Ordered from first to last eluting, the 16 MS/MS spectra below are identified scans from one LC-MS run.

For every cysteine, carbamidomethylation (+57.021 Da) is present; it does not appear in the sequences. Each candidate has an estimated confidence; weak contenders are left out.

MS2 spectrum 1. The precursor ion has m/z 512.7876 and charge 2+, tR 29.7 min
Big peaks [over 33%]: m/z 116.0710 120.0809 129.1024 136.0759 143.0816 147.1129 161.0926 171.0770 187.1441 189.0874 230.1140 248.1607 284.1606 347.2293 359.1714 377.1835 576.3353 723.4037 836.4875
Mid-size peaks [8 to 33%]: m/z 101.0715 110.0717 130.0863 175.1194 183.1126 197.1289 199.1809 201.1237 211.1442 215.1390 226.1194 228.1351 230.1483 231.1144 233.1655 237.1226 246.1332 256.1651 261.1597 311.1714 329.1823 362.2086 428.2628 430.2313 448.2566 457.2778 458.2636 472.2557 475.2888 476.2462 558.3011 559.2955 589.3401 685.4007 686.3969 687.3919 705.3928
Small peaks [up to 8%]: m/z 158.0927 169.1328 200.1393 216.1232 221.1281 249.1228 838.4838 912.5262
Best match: STLFTQVTK
Certainty: 0.99
Could also be: none close
Labelled peaks: 723.4037 y6 | 129.1024 y1-H2O | 576.3353 y5 | 120.0809 Imm-F | 161.0926 a2 | 230.1140 TQ internal | 189.0874 b2 | 248.1607 y2 | 147.1129 y1 | 284.1606 b3-H2O | 347.2293 y3 | 187.1441 TL-CO internal | 836.4875 y7 | 171.0770 b2-H2O | 359.1714 FTQ-H2O internal | 377.1835 FTQ internal | 101.0715 Imm-Q | 233.1655 LF-CO internal | 130.0863 y1-NH3 | 261.1597 LF internal | 705.3928 y6-H2O | 329.1823 TQV internal | 197.1289 TL-H2O internal | 231.1144 FT-H2O internal | 475.2888 y4 | 458.2636 y4-NH3 | 228.1351 QV internal | 230.1483 y2-H2O | 183.1126 VT-H2O internal | 457.2778 y4-H2O | 201.1237 VT internal | 362.2086 y6²⁺ | 311.1714 TQV-H2O internal | 430.2313 TQVT internal | 215.1390 TL internal | 200.1393 QV-CO internal | 221.1281 FT-CO internal | 249.1228 FT internal

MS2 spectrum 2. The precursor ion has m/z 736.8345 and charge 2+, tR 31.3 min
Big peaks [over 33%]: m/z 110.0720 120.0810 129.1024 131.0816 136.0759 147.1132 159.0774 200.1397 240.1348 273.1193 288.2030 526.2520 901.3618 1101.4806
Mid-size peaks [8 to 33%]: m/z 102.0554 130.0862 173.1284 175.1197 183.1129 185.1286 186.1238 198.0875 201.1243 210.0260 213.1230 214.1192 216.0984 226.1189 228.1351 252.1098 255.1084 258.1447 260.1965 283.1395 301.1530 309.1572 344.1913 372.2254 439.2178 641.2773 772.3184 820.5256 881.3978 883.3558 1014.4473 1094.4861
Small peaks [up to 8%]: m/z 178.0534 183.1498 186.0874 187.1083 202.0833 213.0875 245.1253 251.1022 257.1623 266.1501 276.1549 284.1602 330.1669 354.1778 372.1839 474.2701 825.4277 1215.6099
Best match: SAGGVSIEMDSYEK
Certainty: 0.99
Could also be: none close
Labelled peaks: 129.1024 y1-H2O | 131.0816 a2 | 1101.4806 y9 | 273.1193 b4 | 526.2520 y4 | 901.3618 y7 | 159.0774 b2 | 147.1132 y1 | 136.0759 Imm-Y | 130.0862 y1-NH3 | 344.1913 a5 | 772.3184 y6 | 258.1447 y2-H2O | 201.1243 SI internal | 439.2178 y3 | 216.0984 b3 | 641.2773 y5 | 173.1284 SI-CO internal | 214.1192 GGV internal | 255.1084 b4-H2O | 1014.4473 y8 | 183.1129 SI-H2O internal | 102.0554 Imm-E | 883.3558 y7-H2O | 301.1530 GGVS internal | 198.0875 b3-H2O | 245.1253 a4 | 276.1549 y2 | 330.1669 SIE internal | 354.1778 b5-H2O | 186.0874 AGG internal | 187.1083 VS internal | 251.1022 SY internal | 372.1839 b5

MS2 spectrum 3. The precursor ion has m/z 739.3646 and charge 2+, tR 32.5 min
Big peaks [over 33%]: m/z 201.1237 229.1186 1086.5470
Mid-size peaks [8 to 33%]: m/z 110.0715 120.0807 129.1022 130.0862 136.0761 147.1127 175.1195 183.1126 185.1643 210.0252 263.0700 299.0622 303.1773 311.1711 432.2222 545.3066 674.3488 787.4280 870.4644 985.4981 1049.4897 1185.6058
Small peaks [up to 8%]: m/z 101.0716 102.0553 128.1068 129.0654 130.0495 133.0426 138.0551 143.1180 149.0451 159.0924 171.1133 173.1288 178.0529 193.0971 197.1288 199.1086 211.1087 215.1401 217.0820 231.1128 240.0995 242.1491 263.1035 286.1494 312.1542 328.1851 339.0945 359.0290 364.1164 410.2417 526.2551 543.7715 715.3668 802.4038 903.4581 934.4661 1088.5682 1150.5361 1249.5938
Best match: VEVTDM[Oxidation]IELEQR
Certainty: 0.99
Could also be: none close
Labelled peaks: 229.1186 b2 | 201.1237 a2 | 1086.5470 y9-CH4SO | 303.1773 y2 | 674.3488 y5 | 175.1195 y1 | 985.4981 y8-CH4SO | 545.3066 y4 | 787.4280 y6 | 1185.6058 y10-CH4SO | 870.4644 y7-CH4SO | 1049.4897 y8 | 263.0700 DM[Oxidation] internal | 432.2222 y3 | 102.0553 Imm-E | 364.1164 TDM[Oxidation] internal | 328.1851 b3 | 101.0716 Imm-Q | 217.0820 TD internal | 1150.5361 y9 | 1249.5938 y10 | 934.4661 y7 | 526.2551 b5-H2O | 286.1494 y2-NH3 | 211.1087 b2-H2O

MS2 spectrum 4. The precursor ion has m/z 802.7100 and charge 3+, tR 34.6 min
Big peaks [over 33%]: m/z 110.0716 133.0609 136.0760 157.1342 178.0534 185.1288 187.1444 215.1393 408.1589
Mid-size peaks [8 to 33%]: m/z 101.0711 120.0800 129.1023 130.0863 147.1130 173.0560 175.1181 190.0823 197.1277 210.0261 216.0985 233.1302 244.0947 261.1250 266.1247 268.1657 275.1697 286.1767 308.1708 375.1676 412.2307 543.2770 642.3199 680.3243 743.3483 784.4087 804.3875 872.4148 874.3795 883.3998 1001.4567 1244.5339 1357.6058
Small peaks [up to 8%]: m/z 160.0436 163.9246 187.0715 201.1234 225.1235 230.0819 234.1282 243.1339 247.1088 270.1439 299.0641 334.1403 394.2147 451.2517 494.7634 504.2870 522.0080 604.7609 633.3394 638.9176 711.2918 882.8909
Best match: AITLENPYM[Oxidation]LNEEETTEHQK
Certainty: 0.99
Could also be: none close
Labelled peaks: 157.1342 a2 | 136.0760 Imm-Y | 187.1444 IT-CO internal | 185.1288 b2 | 215.1393 IT internal | 110.0716 Imm-H | 408.1589 PYM[Oxidation] internal | 129.1023 y1-H2O | 268.1657 b3-H2O | 286.1767 b3 | 1244.5339 y10 | 233.1302 PY-CO internal | 1001.4567 y8 | 130.0863 y1-NH3 | 642.3199 y5 | 412.2307 y3 | 872.4148 y7 | 147.1130 y1 | 874.3795 y14-NH3²⁺ | 375.1676 NPY internal | 266.1247 HQ internal | 101.0711 Imm-Q | 261.1250 PY internal | 197.1277 IT-H2O internal | 244.0947 EN internal | 275.1697 y2 | 216.0985 EN-CO internal | 882.8909 y14²⁺ | 243.1339 LE internal | 225.1235 LE-H2O internal

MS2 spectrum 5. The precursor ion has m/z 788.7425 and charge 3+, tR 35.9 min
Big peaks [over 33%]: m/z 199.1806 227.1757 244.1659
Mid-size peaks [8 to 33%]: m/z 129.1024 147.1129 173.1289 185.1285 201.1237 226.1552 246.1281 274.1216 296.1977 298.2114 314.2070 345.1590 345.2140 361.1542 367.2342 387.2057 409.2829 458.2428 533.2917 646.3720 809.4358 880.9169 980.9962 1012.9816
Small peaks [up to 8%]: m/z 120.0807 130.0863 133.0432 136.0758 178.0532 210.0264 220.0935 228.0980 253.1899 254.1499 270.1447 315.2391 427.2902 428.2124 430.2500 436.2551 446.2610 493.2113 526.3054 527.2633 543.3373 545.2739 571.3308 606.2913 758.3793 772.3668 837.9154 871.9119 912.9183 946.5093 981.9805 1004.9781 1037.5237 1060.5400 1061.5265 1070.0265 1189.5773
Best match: LLISLSSAM[Oxidation]DKENHYLSTTPK
Certainty: 0.99
Could also be: none close
Labelled peaks: 199.1806 a2 | 227.1757 b2 | 244.1659 y2 | 296.1977 LIS-H2O internal | 201.1237 IS internal | 129.1024 y1-H2O | 226.1552 y2-H2O | 533.2917 y5 | 173.1289 IS-CO internal | 345.2140 y3 | 409.2829 b4-H2O | 147.1129 y1 | 809.4358 y7 | 314.2070 LIS internal | 646.3720 y6 | 1012.9816 y18²⁺ | 912.9183 y16²⁺ | 1189.5773 y10 | 1060.5400 y9 | 427.2902 b4 | 130.0863 y1-NH3 | 136.0758 Imm-Y | 946.5093 y8 | 446.2610 y4

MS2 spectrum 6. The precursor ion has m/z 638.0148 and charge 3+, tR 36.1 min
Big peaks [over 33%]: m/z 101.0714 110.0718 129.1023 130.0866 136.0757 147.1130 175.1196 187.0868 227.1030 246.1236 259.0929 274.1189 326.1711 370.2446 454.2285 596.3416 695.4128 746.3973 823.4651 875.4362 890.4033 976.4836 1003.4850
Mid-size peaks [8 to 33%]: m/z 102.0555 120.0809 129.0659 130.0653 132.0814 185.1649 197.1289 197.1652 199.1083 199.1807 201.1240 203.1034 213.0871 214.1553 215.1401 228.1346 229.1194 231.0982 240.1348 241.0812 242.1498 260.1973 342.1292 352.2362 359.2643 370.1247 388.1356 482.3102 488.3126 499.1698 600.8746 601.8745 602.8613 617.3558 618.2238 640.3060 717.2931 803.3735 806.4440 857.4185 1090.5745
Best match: KQLPEVQLTEEEEVIK
Certainty: 0.99
Could also be: none close
Labelled peaks: 596.3416 b5 | 129.1023 y1-H2O | 695.4128 b6 | 976.4836 y8 | 147.1130 y1 | 370.2446 b3 | 101.0714 Imm-Q | 326.1711 PEV internal | 823.4651 b7 | 875.4362 y7 | 130.0866 y1-NH3 | 746.3973 y6 | 454.2285 PEVQ internal | 120.0809 b2-H2O²⁺ | 260.1973 y2 | 388.1356 EEE internal | 102.0555 Imm-E | 617.3558 y5 | 352.2362 b3-H2O | 370.1247 EEE-H2O internal | 359.2643 y3 | 488.3126 y4 | 240.1348 b2-NH3 | 857.4185 y7-H2O | 806.4440 b7-NH3

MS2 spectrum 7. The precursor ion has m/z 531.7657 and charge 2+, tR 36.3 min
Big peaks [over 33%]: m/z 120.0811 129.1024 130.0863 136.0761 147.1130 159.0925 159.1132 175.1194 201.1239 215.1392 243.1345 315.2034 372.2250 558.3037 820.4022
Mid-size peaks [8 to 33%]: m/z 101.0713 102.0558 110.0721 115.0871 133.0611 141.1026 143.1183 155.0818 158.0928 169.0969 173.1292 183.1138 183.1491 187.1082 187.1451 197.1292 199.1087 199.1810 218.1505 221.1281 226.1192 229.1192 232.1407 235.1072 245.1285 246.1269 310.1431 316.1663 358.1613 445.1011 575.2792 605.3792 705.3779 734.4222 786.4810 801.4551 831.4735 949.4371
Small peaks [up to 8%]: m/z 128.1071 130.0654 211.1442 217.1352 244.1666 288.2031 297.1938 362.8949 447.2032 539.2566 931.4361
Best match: IEDFWGPAK
Certainty: 0.99
Could also be: none close
Labelled peaks: 372.2250 y4 | 215.1392 a2 | 129.1024 y1-H2O | 315.2034 y3 | 120.0811 Imm-F | 201.1239 y2-NH3 | 147.1130 y1 | 558.3037 y5 | 820.4022 y7 | 159.0925 Imm-W | 130.0863 y1-NH3 | 243.1345 b2 | 705.3779 y6 | 949.4371 y8 | 102.0558 Imm-E | 358.1613 b3 | 226.1192 GPA internal | 218.1505 y2 | 155.0818 GP internal | 169.0969 PA internal | 141.1026 PA-CO internal | 297.1938 y3-H2O | 931.4361 y8-H2O

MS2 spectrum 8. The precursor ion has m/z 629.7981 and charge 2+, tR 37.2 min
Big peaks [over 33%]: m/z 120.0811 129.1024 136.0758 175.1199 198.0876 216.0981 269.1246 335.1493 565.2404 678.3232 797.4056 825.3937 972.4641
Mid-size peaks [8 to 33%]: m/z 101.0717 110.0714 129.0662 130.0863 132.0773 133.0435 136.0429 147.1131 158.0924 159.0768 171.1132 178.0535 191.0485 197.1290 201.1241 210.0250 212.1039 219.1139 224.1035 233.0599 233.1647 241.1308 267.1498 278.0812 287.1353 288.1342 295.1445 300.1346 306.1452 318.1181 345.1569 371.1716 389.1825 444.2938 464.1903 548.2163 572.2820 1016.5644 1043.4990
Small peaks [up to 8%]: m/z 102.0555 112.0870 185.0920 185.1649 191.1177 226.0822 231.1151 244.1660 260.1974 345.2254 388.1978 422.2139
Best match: GASAFFITECR
Certainty: 0.99
Could also be: none close
Labelled peaks: 825.3937 y6 | 120.0811 Imm-F | 678.3232 y5 | 198.0876 b3-H2O | 565.2404 y4 | 972.4641 y7 | 175.1199 y1 | 335.1493 y2 | 269.1246 b4-H2O | 216.0981 b3 | 129.0662 b2 | 101.0717 a2 | 267.1498 FF-CO internal | 464.1903 y3 | 287.1353 b4 | 158.0924 y1-NH3 | 295.1445 FF internal | 159.0768 AS internal | 306.1452 SAF internal | 1043.4990 y8 | 133.0435 Imm-C(cam) | 288.1342 SAF-H2O internal | 219.1139 AF internal | 548.2163 y4-NH3 | 112.0870 Imm-R-NH3 | 191.1177 AF-CO internal | 102.0555 Imm-E

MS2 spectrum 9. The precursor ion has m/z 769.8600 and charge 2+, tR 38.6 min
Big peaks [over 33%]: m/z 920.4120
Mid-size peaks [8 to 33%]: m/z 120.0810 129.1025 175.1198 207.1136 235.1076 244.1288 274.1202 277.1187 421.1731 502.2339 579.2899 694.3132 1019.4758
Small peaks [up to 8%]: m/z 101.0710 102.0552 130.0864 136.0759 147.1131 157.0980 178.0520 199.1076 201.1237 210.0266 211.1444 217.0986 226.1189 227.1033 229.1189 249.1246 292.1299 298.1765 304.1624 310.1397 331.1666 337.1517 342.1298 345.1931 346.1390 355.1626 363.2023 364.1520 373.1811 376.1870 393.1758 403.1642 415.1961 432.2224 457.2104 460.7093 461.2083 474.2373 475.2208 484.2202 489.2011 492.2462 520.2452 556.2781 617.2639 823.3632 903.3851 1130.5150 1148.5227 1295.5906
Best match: VGSFEVPEDFQER
Certainty: 0.99
Could also be: none close
Labelled peaks: 920.4120 y7 | 579.2899 y4 | 120.0810 Imm-F | 1019.4758 y8 | 277.1187 FE internal | 175.1198 y1 | 207.1136 SF-CO internal | 244.1288 b3 | 694.3132 y5 | 235.1076 SF internal | 502.2339 b5-H2O | 129.1025 a2 | 421.1731 GSFE internal | 274.1202 GSF-H2O internal | 1148.5227 y9 | 157.0980 b2 | 903.3851 y7-NH3 | 226.1189 b3-H2O | 364.1520 SFE internal | 292.1299 GSF internal | 376.1870 FEV internal | 342.1298 PED internal | 201.1237 EV-CO internal | 249.1246 FE-CO internal | 199.1076 PE-CO internal | 823.3632 y6 | 229.1189 EV internal | 346.1390 SFE-H2O internal | 227.1033 PE internal | 492.2462 a5 | 304.1624 y2 | 489.2011 PEDF internal | 520.2452 b5 | 432.2224 y3 | 461.2083 y7²⁺ M+1 | 1130.5150 y9-H2O | 217.0986 SF-H2O internal | 415.1961 y3-NH3 | 102.0552 Imm-E | 1295.5906 y10 | 373.1811 b4-H2O | 460.7093 y7²⁺ | 101.0710 Imm-Q

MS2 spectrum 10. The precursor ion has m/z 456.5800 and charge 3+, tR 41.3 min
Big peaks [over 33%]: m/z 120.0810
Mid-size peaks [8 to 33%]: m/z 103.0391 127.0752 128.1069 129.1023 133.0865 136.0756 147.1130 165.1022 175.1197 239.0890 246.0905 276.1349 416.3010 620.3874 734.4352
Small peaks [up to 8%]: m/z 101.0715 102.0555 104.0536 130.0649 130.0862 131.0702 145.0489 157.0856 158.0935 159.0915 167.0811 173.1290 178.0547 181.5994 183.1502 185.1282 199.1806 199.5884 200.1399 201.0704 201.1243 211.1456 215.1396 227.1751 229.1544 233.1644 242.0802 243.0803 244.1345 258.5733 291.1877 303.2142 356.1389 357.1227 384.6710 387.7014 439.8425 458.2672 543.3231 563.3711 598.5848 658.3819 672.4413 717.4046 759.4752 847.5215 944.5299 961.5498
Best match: FQMNINGFLKR
Certainty: 0.99
Could also be: none close
Labelled peaks: 120.0810 Imm-F | 175.1197 y1 | 734.4352 y6 | 620.3874 y5 | 246.0905 MN internal | 276.1349 b2 | 416.3010 y3 | 200.1399 y3-NH3²⁺ | 961.5498 y8 | 104.0536 Imm-M | 847.5215 y7 | 101.0715 Imm-Q | 717.4046 y6-NH3 | 158.0935 y1-NH3 | 944.5299 y8-NH3 | 563.3711 y4 | 303.2142 y2

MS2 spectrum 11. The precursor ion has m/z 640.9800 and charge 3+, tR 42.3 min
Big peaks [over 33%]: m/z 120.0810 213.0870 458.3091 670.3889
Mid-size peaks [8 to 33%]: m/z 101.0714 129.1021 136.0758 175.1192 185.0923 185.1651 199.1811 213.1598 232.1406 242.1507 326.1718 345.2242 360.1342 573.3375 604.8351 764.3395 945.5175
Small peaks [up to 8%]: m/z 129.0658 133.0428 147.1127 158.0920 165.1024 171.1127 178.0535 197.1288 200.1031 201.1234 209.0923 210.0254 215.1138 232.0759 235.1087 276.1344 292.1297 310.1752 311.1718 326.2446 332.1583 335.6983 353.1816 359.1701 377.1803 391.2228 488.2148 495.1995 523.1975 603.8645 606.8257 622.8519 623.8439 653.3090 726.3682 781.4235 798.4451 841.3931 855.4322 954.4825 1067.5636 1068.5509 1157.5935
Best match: IGAYCAQPDFQPDIIGR
Certainty: 0.99
Could also be: none close
Labelled peaks: 670.3889 y6 | 213.0870 PD internal | 120.0810 Imm-F | 458.3091 y4 | 136.0758 Imm-Y | 573.3375 y5 | 101.0714 Imm-Q | 175.1192 y1 | 345.2242 y3 | 326.1718 PDI internal | 232.1406 y2 | 242.1507 b3 | 945.5175 y8 | 360.1342 CAQ internal | 764.3395 b7 | 185.0923 PD-CO internal | 171.1127 b2 | 488.2148 QPDF internal | 335.6983 y6²⁺ | 781.4235 y7-NH3 | 523.1975 YCAQ internal | 1157.5935 y10 | 232.0759 CA internal | 235.1087 AY internal | 133.0428 Imm-C(cam) | 200.1031 AQ internal | 798.4451 y7 | 129.0658 GA internal | 276.1344 FQ internal | 215.1138 y2-NH3 | 158.0920 y1-NH3 | 292.1297 GAY internal

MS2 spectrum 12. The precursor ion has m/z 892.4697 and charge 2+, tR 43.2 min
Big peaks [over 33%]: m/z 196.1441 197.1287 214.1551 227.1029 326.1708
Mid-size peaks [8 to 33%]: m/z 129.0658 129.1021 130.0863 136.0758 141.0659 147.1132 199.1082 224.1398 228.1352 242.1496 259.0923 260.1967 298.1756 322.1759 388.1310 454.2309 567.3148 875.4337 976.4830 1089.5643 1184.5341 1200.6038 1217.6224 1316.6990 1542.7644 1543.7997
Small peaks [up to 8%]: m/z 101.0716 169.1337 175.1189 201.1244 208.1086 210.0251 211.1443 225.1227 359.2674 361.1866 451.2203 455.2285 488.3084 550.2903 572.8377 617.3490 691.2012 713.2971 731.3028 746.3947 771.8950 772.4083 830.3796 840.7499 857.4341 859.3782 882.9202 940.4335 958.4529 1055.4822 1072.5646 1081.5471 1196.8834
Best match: QLPEVQLTEEEEVIK
Certainty: 0.99
Could also be: none close
Labelled peaks: 214.1551 a2 | 326.1708 PEV internal | 454.2309 PEVQ internal | 976.4830 y8 | 242.1496 b2 | 147.1132 y1 | 129.1021 y1-H2O | 1089.5643 y9 | 224.1398 b2-H2O | 567.3148 b5 | 875.4337 y7 | 1217.6224 y10 | 1200.6038 y10-NH3 | 1316.6990 y11 | 260.1967 y2 | 322.1759 b3-NH3 | 130.0863 y1-NH3 | 451.2203 b4-NH3 | 746.3947 y6 | 617.3490 y5 | 101.0716 a1 | 550.2903 b5-NH3 | 359.2674 y3 | 771.8950 y13²⁺ | 225.1227 b2-NH3 | 488.3084 y4 | 857.4341 y7-H2O

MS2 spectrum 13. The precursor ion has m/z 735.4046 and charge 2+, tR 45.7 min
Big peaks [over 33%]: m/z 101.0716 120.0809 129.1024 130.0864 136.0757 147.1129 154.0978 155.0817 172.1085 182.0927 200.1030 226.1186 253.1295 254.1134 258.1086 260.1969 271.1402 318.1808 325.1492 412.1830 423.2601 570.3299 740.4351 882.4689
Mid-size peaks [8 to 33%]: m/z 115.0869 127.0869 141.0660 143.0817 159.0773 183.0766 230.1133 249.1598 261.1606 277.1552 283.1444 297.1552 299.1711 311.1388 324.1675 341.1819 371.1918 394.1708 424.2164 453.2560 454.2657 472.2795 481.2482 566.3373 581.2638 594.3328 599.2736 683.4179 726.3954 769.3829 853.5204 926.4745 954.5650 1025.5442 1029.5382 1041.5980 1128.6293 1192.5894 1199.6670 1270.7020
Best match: QAAASSTIGLFYIK
Certainty: 0.99
Could also be: none close
Labelled peaks: 254.1134 b3-NH3 | 200.1030 b2 | 172.1085 a2 | 271.1402 b3 | 147.1129 y1 | 740.4351 y6 | 136.0757 Imm-Y | 120.0809 Imm-F | 570.3299 y4 | 423.2601 y3 | 182.0927 b2-H2O | 260.1969 y2 | 253.1295 b3-H2O | 129.1024 y1-H2O | 882.4689 b10-H2O | 130.0864 y1-NH3 | 318.1808 GLF internal | 412.1830 b5-NH3 | 325.1492 b4-NH3 | 101.0716 a1 | 769.3829 b9-H2O | 1128.6293 y10 | 143.0817 AA internal | 311.1388 FY internal | 249.1598 YI-CO internal | 324.1675 b4-H2O | 183.0766 b2-NH3 | 481.2482 GLFY internal | 1029.5382 b11-H2O | 853.5204 y7 | 1041.5980 y9 | 954.5650 y8 | 283.1444 FY-CO internal | 230.1133 AAS internal | 1199.6670 y11 | 141.0660 AS-H2O internal | 115.0869 AA-CO internal | 1270.7020 y12 | 159.0773 AS internal | 726.3954 p-H2O²⁺ | 277.1552 YI internal | 599.2736 b7-H2O | 683.4179 y5 | 1192.5894 b12-H2O | 261.1606 LF internal

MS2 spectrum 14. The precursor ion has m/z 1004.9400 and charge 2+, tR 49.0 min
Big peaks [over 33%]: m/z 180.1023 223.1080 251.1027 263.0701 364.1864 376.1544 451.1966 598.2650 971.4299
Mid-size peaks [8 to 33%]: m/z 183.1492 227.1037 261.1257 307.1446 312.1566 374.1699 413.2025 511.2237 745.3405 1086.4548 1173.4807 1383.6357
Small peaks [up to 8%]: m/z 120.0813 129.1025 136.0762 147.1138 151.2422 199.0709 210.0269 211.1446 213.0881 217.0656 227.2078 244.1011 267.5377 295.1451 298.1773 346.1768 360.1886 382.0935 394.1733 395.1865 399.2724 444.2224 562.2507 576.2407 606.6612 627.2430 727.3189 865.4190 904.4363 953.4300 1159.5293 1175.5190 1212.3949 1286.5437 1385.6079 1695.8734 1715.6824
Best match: SYLM[Oxidation]DPISDPEFFGSCK
Certainty: 0.99
Could also be: none close
Labelled peaks: 971.4299 y8 | 251.1027 b2 | 223.1080 a2 | 376.1544 LM[Oxidation]D internal | 364.1864 b3 | 598.2650 y5 | 451.1966 y4 | 263.0701 M[Oxidation]D internal | 1383.6357 y12 | 745.3405 y6 | 1173.4807 y10 | 413.2025 DPIS internal | 261.1257 LM[Oxidation] internal | 183.1492 PI-CO internal | 227.1037 PE internal | 1086.4548 y9 | 374.1699 PEF internal | 307.1446 y2 | 511.2237 b4 | 136.0762 Imm-Y | 394.1733 y3 | 346.1768 b3-H2O | 953.4300 y8-H2O | 120.0813 Imm-F | 211.1446 PI internal | 562.2507 b5-CH4SO | 129.1025 y1-H2O | 298.1773 PIS internal | 727.3189 y6-H2O | 147.1138 y1 | 213.0881 DP internal | 295.1451 FF internal

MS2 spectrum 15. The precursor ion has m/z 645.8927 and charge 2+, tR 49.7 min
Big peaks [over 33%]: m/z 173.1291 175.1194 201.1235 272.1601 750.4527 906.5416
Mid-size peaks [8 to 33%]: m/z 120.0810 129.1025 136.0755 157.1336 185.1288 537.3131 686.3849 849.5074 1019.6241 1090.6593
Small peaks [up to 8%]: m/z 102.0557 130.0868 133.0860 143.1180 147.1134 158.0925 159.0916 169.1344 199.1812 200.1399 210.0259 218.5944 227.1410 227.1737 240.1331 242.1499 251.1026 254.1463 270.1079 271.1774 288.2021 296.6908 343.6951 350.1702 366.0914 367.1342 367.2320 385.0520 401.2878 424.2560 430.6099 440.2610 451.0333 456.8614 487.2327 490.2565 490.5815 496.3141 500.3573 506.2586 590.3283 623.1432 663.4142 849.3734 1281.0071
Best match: SLALGVSYVILR
Certainty: 0.99
Could also be: none close
Labelled peaks: 201.1235 b2 | 906.5416 y8 | 173.1291 a2 | 272.1601 b3 | 750.4527 y6 | 175.1194 y1 | 1019.6241 y9 | 849.5074 y7 | 1090.6593 y10 | 537.3131 y10-NH3²⁺ | 157.1336 LA-CO internal | 185.1288 LA internal | 136.0755 Imm-Y | 350.1702 VSY internal | 242.1499 ALG internal | 663.4142 y5 | 500.3573 y4 | 288.2021 y2 | 254.1463 b3-H2O | 251.1026 SY internal | 199.1812 IL-CO internal | 271.1774 y2-NH3 | 227.1737 IL internal | 401.2878 y3 | 158.0925 y1-NH3 | 424.2560 b5-H2O | 367.2320 b4-H2O

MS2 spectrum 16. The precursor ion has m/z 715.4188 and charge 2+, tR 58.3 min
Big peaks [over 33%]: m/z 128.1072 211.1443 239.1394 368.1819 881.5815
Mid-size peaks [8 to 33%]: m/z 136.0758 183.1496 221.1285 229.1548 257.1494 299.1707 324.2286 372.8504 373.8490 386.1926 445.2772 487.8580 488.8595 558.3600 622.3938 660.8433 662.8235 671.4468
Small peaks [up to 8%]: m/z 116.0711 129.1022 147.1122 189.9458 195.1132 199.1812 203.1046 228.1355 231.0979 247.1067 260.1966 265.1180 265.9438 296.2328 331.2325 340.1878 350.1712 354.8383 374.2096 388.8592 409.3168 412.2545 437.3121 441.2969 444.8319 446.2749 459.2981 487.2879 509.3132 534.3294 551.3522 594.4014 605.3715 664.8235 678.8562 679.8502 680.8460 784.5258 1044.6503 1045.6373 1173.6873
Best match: [Acetyl]-LTEYPLIINAIK
Certainty: 0.99
Could also be: none close
Labelled peaks: 128.1072 a1 | 239.1394 b2-H2O | 368.1819 b3-H2O | 211.1443 PL internal | 881.5815 y8 | 324.2286 PLI internal | 257.1494 b2 | 229.1548 a2 | 445.2772 y4 | 622.3938 PLIINA internal | 299.1707 INA internal | 558.3600 y5 | 671.4468 y6 | 183.1496 PL-CO internal | 136.0758 Imm-Y | 386.1926 b3 | 412.2545 IINA internal | 437.3121 PLII internal | 231.0979 TE internal | 1044.6503 y9 | 331.2325 y3 | 203.1046 TE-CO internal | 129.1022 y1-H2O | 1173.6873 y10 | 147.1122 y1 | 487.2879 YPLI internal | 228.1355 IN internal | 260.1966 y2 | 374.2096 YPL internal | 441.2969 y8²⁺ | 784.5258 y7 | 551.3522 PLIIN internal

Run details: The sample derives from Homo sapiens. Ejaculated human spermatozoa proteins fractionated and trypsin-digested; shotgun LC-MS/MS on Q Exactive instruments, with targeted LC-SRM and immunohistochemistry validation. The digestion used trypsin. Fragmented by HCD.